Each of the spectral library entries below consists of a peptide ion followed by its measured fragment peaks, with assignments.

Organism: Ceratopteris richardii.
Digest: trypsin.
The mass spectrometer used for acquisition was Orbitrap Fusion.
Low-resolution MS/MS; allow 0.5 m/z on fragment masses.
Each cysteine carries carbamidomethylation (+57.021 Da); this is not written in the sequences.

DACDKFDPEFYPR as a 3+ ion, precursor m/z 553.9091
223.08	7	?
227.16	5	?
251.08	11	?
262.10	6	?
291.67	5	y4(2+)
332.21	9	?
375.17	6	?
395.76	8	y6-18(2+)
404.82	100	y6(2+)
405.81	6	?
426.77	15	b7(2+)
429.39	5	?
435.21	21	y3
436.19	7	y3 13C
447.20	13	?
448.24	5	?
453.62	8	?
462.33	7	y7(2+)
475.32	9	b8(2+)
485.84	6	?
488.27	7	?
491.98	21	y11(3+)
492.94	5	?
519.15	10	?
530.78	13	b9-18(2+)
532.58	6	?
535.52	6	?
536.45	10	?
537.12	7	?
538.24	5	?
539.71	29	b9(2+)
540.73	10	?
542.03	5	?
542.78	5	?
543.88	6	?
545.04	32	?
545.78	22	?
546.75	7	?
582.21	31	y4
583.23	14	y4 13C
599.82	5	y9(2+)
613.32	12	b10(2+)
614.20	10	?
657.43	30	y10(2+)
662.24	23	?
694.90	11	b11(2+)
711.32	7	y5
712.36	5	?
728.25	9	y11-18(2+)
737.51	65	y11(2+)
738.25	24	?
758.38	30	?
759.41	9	?
778.02	6	?
808.27	14	y6
834.23	9	b7-18
852.27	48	b7
853.29	24	b7 13C
857.41	33	?
858.45	13	?
874.35	6	?
944.54	9	?
945.57	7	?
1078.32	6	b9
Chance of being right: 99%

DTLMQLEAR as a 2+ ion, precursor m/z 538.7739
175.09	5	y1
199.03	5	b2-18
217.09	8	b2
246.13	12	y2
263.14	12	?
301.05	5	?
312.16	27	b3-18
330.20	25	b3
375.21	30	y3
407.19	8	?
408.42	6	?
409.14	6	?
410.13	40	?
430.76	40	y7(2+)
443.13	5	b4-18
456.35	18	?
460.39	5	?
461.17	21	b4
462.09	5	b4 13C
488.34	50	y4
489.31	13	y4 13C
501.07	6	?
504.52	5	?
505.23	8	?
506.09	7	?
507.30	21	?
512.58	6	?
520.21	22	?
521.15	37	?
522.26	11	?
529.09	8	?
529.95	100	p-18(2+)
530.78	13	?
531.84	13	?
532.54	7	?
568.86	9	?
571.32	11	b5-18
589.28	21	b5
604.27	12	?
616.33	67	y5
617.38	20	y5 13C
622.38	19	?
626.20	6	?
649.63	5	?
668.40	71	?
669.82	20	?
676.02	17	?
687.34	7	?
702.33	23	b6
703.36	8	b6 13C
715.56	12	?
717.38	5	?
719.46	5	?
747.32	67	y6
748.35	22	y6 13C
799.37	15	?
815.41	25	?
816.38	6	?
831.34	21	b7
832.42	8	b7 13C
860.43	31	y7
861.38	13	y7 13C
902.42	9	b8
931.33	10	?
Chance of being right: 99%

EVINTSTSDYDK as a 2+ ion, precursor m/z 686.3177
228.40	4	?
296.38	3	?
324.16	5	b3-18
342.07	2	b3
393.31	2	?
402.95	3	?
425.22	3	y3
471.32	3	?
494.37	2	?
506.68	3	?
512.67	3	?
521.09	11	?
522.13	3	?
539.29	19	b5-18
540.28	14	?
541.15	4	?
557.15	4	b5
561.68	19	?
563.47	11	y10-18(2+)
572.25	24	y10(2+)
573.16	3	?
580.18	3	?
589.47	3	?
591.86	3	?
608.01	6	?
609.36	5	?
614.20	4	?
615.97	3	?
627.24	15	y5
628.27	3	y5 13C
629.25	4	?
637.35	4	?
644.45	2	?
650.04	3	?
651.23	6	?
654.53	4	?
659.60	18	?
667.36	13	?
668.39	100	?
669.32	24	?
677.47	38	p-18(2+)
678.17	3	?
718.45	5	?
728.22	9	y6
729.34	6	y6 13C
752.36	3	?
779.33	3	?
796.47	4	?
815.29	33	y7
816.45	7	y7 13C
831.51	4	?
885.47	3	?
911.41	2	?
916.34	24	y8
917.38	7	y8 13C
1012.29	3	y9-18
1013.27	4	y9-17
1030.36	32	y9
1031.29	11	y9 13C
1093.54	4	?
1126.65	3	?
1143.42	21	y10
1144.40	12	y10 13C
1225.60	5	?
Chance of being right: 99%

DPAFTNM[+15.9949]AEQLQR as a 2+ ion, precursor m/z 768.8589
403.32	17	?
431.17	23	b4
485.28	71	?
486.28	64	?
487.37	20	?
533.38	18	?
544.33	25	y4
556.47	18	?
557.60	34	?
625.72	42	?
627.38	60	y10(2+)
629.20	22	b6-17
653.98	21	y11-18(2+)
662.70	35	?
667.56	20	?
670.46	17	?
673.49	28	y5
681.59	17	?
695.34	50	?
710.79	25	?
712.57	21	?
724.62	19	?
728.36	30	?
729.42	18	?
732.47	21	?
733.37	17	?
736.73	34	?
737.34	30	?
738.09	31	?
741.90	25	?
744.41	47	y6
746.86	35	?
749.43	37	?
750.46	64	?
751.47	74	?
756.62	17	?
759.03	58	?
759.97	91	p-18(2+)
793.29	17	b7
849.34	25	?
864.28	32	b8
866.40	25	?
979.57	20	?
980.54	21	?
993.45	50	b9
1005.45	60	y8
1006.52	37	y8 13C
1041.56	22	?
1042.54	37	?
1043.70	27	?
1049.40	25	?
1050.51	75	?
1051.47	50	?
1052.54	27	?
1087.61	25	?
1088.80	18	?
1106.49	100	y9
1107.45	54	y9 13C
1250.62	44	?
1251.63	29	?
1252.49	18	?
1253.59	49	y10
1254.70	21	y10 13C
1362.52	27	b12
Chance of being right: 99%

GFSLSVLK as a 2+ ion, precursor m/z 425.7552
177.13	12	a2
205.15	7	b2
251.01	1	?
267.00	1	?
292.15	3	b3
314.45	1	?
322.18	1	?
323.23	2	?
332.70	1	?
335.03	2	?
342.48	1	?
349.02	1	?
359.23	1	?
365.02	1	?
373.73	1	?
375.04	1	?
390.74	2	?
392.40	1	?
394.04	1	?
396.05	1	?
397.26	2	?
399.46	1	?
400.13	58	?
401.08	2	?
402.93	1	?
404.27	2	?
406.94	2	?
408.18	5	?
409.12	2	?
410.53	7	?
413.44	1	?
414.84	1	?
416.83	100	p-18(2+)
417.93	2	?
419.04	1	?
446.32	4	y4
450.19	1	?
464.48	2	?
518.99	2	?
520.35	1	?
559.29	3	y5
560.38	2	?
591.25	3	b6
597.30	1	?
628.22	1	?
646.35	30	y6
647.37	10	y6 13C
649.39	2	?
650.35	1	?
651.35	2	?
Chance of being right: 98%